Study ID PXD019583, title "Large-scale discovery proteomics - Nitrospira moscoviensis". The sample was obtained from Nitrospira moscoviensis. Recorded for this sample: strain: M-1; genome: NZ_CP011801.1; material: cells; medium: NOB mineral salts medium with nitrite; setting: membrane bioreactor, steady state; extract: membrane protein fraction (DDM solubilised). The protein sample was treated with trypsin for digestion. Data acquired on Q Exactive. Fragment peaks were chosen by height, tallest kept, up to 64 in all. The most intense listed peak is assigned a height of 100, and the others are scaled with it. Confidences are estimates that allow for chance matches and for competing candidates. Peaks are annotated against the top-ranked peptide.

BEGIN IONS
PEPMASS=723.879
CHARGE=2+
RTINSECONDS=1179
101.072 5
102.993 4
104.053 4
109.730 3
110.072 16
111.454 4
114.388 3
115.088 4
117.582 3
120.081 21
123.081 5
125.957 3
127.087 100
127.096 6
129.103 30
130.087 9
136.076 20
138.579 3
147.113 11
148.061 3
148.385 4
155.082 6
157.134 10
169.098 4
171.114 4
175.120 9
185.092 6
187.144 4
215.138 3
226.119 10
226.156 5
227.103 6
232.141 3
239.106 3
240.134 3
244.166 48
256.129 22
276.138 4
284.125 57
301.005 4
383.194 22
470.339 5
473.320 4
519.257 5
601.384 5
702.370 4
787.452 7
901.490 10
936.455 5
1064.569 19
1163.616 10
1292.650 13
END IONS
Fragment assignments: y(1) +K (147.113); y(4) +LGR (473.320); y(5) +Q (601.384); y(6) +W (787.452); y(7) +N (901.490); y(8) +Y (1064.569); y(9) +V (1163.616); b(1) +[+57.0215]-P (155.082); b(2) +E (284.125); b(3) +V (383.194); y(1)-18 (129.103); y(1)-17 (130.087); a(1) (127.087); a(2) (256.129); int. LG (171.114); imm Q (101.072); imm Y (136.076)
Proposed peptide: [+57.0215]-PEVYNWQLGRK (fair, 80%); or PE[+57.0215]VYNWQLGRK (speculative, 5%)
Too few site-determining ions to place the modification firmly.
Measured neutral mass: 1445.743 Da